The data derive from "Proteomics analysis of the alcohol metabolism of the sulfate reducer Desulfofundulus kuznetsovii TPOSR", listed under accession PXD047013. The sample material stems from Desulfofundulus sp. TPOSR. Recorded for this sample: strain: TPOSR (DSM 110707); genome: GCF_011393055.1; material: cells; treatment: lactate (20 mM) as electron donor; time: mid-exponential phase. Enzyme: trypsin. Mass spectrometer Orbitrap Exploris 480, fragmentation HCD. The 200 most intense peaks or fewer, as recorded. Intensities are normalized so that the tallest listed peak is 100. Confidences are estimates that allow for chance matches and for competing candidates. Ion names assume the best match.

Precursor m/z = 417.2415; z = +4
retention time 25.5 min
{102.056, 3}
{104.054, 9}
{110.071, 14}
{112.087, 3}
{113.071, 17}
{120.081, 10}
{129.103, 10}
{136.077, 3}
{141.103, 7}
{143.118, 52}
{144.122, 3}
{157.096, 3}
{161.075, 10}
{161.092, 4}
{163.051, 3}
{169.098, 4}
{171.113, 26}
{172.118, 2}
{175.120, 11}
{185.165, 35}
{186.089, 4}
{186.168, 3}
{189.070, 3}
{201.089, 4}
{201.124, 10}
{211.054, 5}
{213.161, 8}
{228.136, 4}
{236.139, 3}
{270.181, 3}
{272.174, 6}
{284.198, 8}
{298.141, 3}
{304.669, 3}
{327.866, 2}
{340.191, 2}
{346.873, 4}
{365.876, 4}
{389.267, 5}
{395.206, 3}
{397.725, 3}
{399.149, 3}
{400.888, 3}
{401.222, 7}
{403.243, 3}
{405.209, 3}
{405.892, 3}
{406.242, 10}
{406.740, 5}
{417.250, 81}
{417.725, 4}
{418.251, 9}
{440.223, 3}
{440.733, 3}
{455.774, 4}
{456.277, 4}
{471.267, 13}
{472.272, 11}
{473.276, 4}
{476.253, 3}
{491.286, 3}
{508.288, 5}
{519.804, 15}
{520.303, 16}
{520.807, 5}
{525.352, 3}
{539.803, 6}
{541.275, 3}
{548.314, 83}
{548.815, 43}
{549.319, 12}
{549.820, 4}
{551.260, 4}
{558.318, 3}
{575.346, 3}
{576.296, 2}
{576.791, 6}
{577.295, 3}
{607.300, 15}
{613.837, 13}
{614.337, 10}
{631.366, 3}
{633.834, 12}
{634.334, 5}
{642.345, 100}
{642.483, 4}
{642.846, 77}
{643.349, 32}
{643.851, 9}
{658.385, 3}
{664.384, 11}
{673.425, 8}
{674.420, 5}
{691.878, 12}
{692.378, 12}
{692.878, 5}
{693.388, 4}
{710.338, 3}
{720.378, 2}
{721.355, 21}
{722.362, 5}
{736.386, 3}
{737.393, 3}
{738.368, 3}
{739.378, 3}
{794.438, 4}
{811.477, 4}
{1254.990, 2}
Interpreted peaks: y1 +R 175.120, y2 +P 272.174, y4 +FR 575.346, y5 +V 674.420, y6 +H 811.477, y6(2+) 406.242, y7(2+) +V 455.774, y8(2+) +A 491.286, y8(3+) 327.866, y9(2+) +G 519.804, y9(3+) 346.873, y10(2+) +G 548.314, y10(3+) 365.876, y11(2+) +M 613.837, y12(2+) +G 642.345, y13(2+) +V 691.878, b2 +AV 171.113, b3 +L 284.198, y4-NH3 558.318, y6-NH3 794.438, y6-NH3(2+) 397.725, y10-NH3(2+) 539.803, y12-NH3(2+) 633.834, a2 143.118, int(VG-CO) 129.103, int(VG) 157.096, int(GM-CO) 161.075, int(VL-CO) 185.165, int(GGA) 186.089, int(GM) 189.070, int(VL) 213.161, int(GAV) 228.136, int(LVG) 270.181, int(LVGM) 401.222, Imm-M 104.054, Imm-H 110.071, Imm-R-NH3 112.087, Imm-F 120.081, a2 13C 144.122, b2 13C 172.118, int(VL-CO) 13C 186.168, y6(2+) 13C 406.740, y9(2+) 13C 520.303, y9(2+) 13C2 520.807, y10(2+) 13C 548.815, y10(2+) 13C2 549.319, y10(2+) 13C3 549.820, y11(2+) 13C 614.337, y12-NH3(2+) 13C 634.334, y12(2+) 13C 642.846, y12(2+) 13C2 643.349, y12(2+) 13C3 643.851, y13(2+) 13C 692.378, y13(2+) 13C2 692.878
Proposed sequence: AVLVGMGGAVHVFRPR - firm, 99%
PTMs: none; Molecular formula: C75H124N24O17S; Calculated monoisotopic mass: 1664.9297 Da; Cleavages seen: 13 of 15; Observed mass: 1664.937 Da; Order not shown by the fragments: A1-V2, F13-R14